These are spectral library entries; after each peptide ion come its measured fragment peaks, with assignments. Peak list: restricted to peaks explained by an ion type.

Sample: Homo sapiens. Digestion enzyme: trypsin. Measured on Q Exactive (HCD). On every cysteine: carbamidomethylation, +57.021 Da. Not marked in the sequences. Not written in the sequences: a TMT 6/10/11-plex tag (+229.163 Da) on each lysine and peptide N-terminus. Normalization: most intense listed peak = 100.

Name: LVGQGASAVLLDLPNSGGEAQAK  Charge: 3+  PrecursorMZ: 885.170
212.103 25 internal-PN
230.170 68 intact tag
342.202 17 internal-LLD
343.254 22 b1
376.276 83 y1
442.323 27 b2
447.313 79 y2
575.372 35 y3
594.314 16 y10²⁺
627.404 30 b4
646.411 44 y4
684.424 36 b5
755.462 31 b6
824.484 37 b7-H2O
842.495 36 b7
889.495 29 y7
913.531 100 b8
976.526 24 y8
1012.597 82 b9
1125.683 30 b10
1187.622 100 y10
1353.793 41 b12
Confidence: very high

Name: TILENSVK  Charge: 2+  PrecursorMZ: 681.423
230.170 100 intact tag
303.223 18 a1
331.218 52 b1
376.275 58 y1
416.306 11 a2
426.293 7 b2-H2O
444.302 38 b2
475.345 14 y2
557.385 31 b3
562.377 21 y3
672.419 9 precursor-H2O²⁺
672.914 9 precursor-NH3²⁺
676.419 27 y4
686.428 26 b4
787.452 9 y5-H2O
800.473 18 b5
805.462 22 y5
887.500 20 b6
918.543 19 y6
968.568 7 b7-H2O
986.573 8 b7
1031.630 13 y7
Confidence: very high

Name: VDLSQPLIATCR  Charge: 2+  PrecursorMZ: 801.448
158.092 7 y1-NH3
175.119 26 y1
183.149 12 internal-PL-CO
211.145 13 internal-PL
230.170 100 intact tag
301.244 29 a1
318.124 14 y2-NH3
324.228 11 internal-PLI
329.239 27 b1
335.150 8 y2
444.266 79 b2
490.209 7 y4-NH3
507.236 13 y4
557.350 22 b3
644.383 17 b4
744.445 12 a5
772.440 53 b5
792.942 9 precursor-NH3²⁺
830.455 32 y7
869.491 6 b6
954.584 6 a7
982.578 18 b7
1045.547 15 y9
1095.660 6 b8
1158.629 38 y10
1273.656 22 y11
1274.661 22 y11 13C
Confidence: very high

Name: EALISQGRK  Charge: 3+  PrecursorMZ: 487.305
230.170 100 intact tag
331.217 6 a1
359.213 11 b1
376.275 56 y1
402.254 5 a2
430.249 21 b2
515.342 6 a3
515.832 5 y7²⁺
543.334 37 b3
551.350 14 y8²⁺
572.371 13 y3-NH3
656.415 11 b4
787.462 10 y5-NH3
Confidence: very high

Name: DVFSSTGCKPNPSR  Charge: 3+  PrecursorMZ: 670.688
175.119 47 y1
230.170 100 intact tag
342.177 42 y3-NH3
345.197 92 b1
359.203 20 y3
416.271 29 a2
444.266 46 b2
456.221 14 y4-NH3
570.299 49 y5
572.807 13 y8²⁺
591.334 20 b3
665.016 26 precursor-NH3³⁺
678.367 16 b4
710.369 12 y11²⁺
720.880 33 b9²⁺
765.396 7 b5
783.897 28 y12²⁺
826.429 21 b11²⁺
826.927 29 b11²⁺ 13C
833.433 22 y13²⁺
833.929 30 y13²⁺ 13C
866.442 8 b6
1419.723 7 y11
Confidence: very high